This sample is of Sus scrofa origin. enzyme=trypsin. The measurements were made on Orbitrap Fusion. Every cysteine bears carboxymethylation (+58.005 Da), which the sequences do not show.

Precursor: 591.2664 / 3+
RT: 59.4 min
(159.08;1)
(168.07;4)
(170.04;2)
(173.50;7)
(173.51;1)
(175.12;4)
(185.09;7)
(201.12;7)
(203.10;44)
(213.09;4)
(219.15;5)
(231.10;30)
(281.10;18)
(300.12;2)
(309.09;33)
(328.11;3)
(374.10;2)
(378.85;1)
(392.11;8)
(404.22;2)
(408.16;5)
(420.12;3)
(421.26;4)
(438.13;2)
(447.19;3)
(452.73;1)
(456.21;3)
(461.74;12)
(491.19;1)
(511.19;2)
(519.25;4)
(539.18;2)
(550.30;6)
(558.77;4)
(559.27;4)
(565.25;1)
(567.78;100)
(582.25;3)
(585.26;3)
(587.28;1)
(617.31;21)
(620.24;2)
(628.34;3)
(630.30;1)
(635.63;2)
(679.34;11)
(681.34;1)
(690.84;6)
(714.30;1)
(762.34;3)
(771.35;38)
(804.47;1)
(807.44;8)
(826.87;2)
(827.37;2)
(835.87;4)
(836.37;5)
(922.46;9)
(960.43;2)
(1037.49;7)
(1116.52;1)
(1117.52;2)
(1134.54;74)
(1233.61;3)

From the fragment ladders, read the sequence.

The precursor, m/z 591.2664 with charge state 3+, has neutral mass 1770.777 Da.

Stepping through the y ions from the C-terminus, beginning from water plus a proton (19.018):
y1 175.12: +156.10 = R
y3 421.26: +246.14 = a gap that fits F + V (order open)
y4 550.30: +129.04 = E
y5 679.34: +129.04 = E
y6 807.44: +128.10 = K
y7 922.46: +115.02 = D
y8 1037.49: +115.03 = D
y9 1134.54: +97.05 = P
y10 1233.61: +99.07 = V
Interval from the last y ion to the full peptide (MH+): 538.17 = a gap that this step does not resolve

b series, read from the N-terminus, beginning at a proton (1.007):
b2 231.10: +230.09 = a gap that fits E + T, or M + V (order open)
b3 392.11: +161.01 = C(+58.01)
b4 539.18: +147.07 = F

That gives [gap 230.09]CFVPDDKEE[gap 246.14]R; these steps do not settle the rest.

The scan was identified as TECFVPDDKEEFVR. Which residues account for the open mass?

The gap of 230.09 is TE, calculated 230.090.
The gap of 246.14 is FV, calculated 246.137.
The whole peptide comes to 1770.777 Da, against 1770.777 measured.

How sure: secure, 99%
Matched peaks:
- y1, 175.12
- a2, 203.10
- b2-H2O, 213.09
- b2, 231.10
- internal-CF-CO, 281.10
- internal-CF, 309.09
- internal-PDD, 328.11
- b3-H2O, 374.10
- b3, 392.11
- y6++, 404.22
- internal-CFV, 408.16
- internal-ECF-H2O, 420.12
- y3, 421.26
- internal-ECF, 438.13
- y7-H2O++, 452.73
- internal-PDDK, 456.21
- y7++, 461.74
- a4, 511.19
- y8++, 519.25
- b4, 539.18
- y4, 550.30
- y9-H2O++, 558.77
- y9-H2O++ 13C, 559.27
- y9++, 567.78
- prec-H2O+++, 585.26
- y10++, 617.31
- b5-H2O, 620.24
- y5, 679.34
- y11++, 690.84
- internal-PDDKEE, 714.30
- y12-H2O++, 762.34
- y12++, 771.35
- y6, 807.44
- y13-H2O++, 826.87
- y13-H2O++ 13C, 827.37
- y13++, 835.87
- y13++ 13C, 836.37
- y7, 922.46
- y8, 1037.49
- y9-H2O, 1116.52
- y9-NH3, 1117.52
- y9, 1134.54
- y10, 1233.61